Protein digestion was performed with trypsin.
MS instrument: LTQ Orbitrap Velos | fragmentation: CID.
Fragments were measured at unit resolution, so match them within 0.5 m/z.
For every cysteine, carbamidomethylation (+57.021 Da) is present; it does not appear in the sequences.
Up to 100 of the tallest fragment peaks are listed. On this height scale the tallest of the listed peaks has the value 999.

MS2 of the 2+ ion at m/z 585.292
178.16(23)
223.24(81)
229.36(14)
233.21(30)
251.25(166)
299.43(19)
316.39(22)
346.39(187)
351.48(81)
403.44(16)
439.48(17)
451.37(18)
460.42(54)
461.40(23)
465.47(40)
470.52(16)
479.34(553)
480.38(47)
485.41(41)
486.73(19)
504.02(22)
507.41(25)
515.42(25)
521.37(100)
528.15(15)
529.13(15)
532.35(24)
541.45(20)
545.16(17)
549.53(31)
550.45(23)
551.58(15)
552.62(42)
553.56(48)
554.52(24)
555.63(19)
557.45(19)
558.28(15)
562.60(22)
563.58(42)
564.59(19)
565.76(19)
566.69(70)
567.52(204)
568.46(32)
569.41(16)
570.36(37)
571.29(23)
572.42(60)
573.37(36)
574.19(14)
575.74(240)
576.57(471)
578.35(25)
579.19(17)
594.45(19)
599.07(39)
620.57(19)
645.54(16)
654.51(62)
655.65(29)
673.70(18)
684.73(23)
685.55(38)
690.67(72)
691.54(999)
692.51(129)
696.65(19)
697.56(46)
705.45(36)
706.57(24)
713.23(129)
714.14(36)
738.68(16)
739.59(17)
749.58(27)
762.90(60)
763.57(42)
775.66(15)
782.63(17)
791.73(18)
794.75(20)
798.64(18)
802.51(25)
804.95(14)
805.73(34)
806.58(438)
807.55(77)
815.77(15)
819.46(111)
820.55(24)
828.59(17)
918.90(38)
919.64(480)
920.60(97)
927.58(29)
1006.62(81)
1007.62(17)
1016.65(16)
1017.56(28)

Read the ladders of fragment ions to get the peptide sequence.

The 2+ precursor at m/z 585.292 corresponds to a neutral mass of 1168.569 Da.

y ladder (C-terminus first), start = water + proton (19.018):
y 351.48: +332.46 = a gap, not read here
y 465.47: +113.99 = N
y 691.54: +226.07 = a mass that would fit E + P, or L/I + L/I
y 806.58: +115.04 = D
y 919.64: +113.06 = L/I
y 1006.62: +86.98 = S
The gap from the last y ion to the whole peptide (MH+) is 162.96, which corresponds to Y

For the b series, read from the N-terminus and start from a proton (1.007):
b2 251.25: +250.24 = a mass that would fit H + L/I, or S + Y
b4 479.34: +228.09 = a mass that would fit D + L/I, or E + V, or M + P, or N + N
b6 705.45: +226.11 = a mass that would fit E + P, or L/I + L/I
b7 819.46: +114.01 = N
b9 1017.56: +198.10 = a mass that would fit P + T, or V + V
From the last b ion up to MH+ less water: 134.01 = a gap, not read here

Putting the steps together: YSLD<226.11>N<198.10><134.01>. This is not a full sequence. Read L as L or I.

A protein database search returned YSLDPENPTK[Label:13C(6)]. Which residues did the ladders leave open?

The gap of 226.11 is PE, calculated 226.095.
The gap of 198.10 is PT, calculated 198.100.
The gap of 134.01 is K[Label:13C(6)], calculated 134.115.
Total: 1168.571 Da calculated, 1168.569 Da from the precursor.

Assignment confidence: high, 99%
Identified fragments: [(351.48, "y3"), (465.47, "y4"), (691.54, "y6"), (806.58, "y7"), (919.64, "y8"), (460.42, "y8^2"), (1006.62, "y9"), (251.25, "b2"), (479.34, "b4"), (705.45, "b6"), (819.46, "b7"), (1017.56, "b9"), (233.21, "b2-H2O"), (802.51, "b7-NH3"), (223.24, "a2"), (346.39, "b3-H2O or y6^2"), (576.57, "prec-H2O^2"), (480.38, "b4 M+1"), (692.51, "y6 M+1"), (807.55, "y7 M+1"), (820.55, "b7 M+1"), (920.60, "y8 M+1"), (1007.62, "y9 M+1")]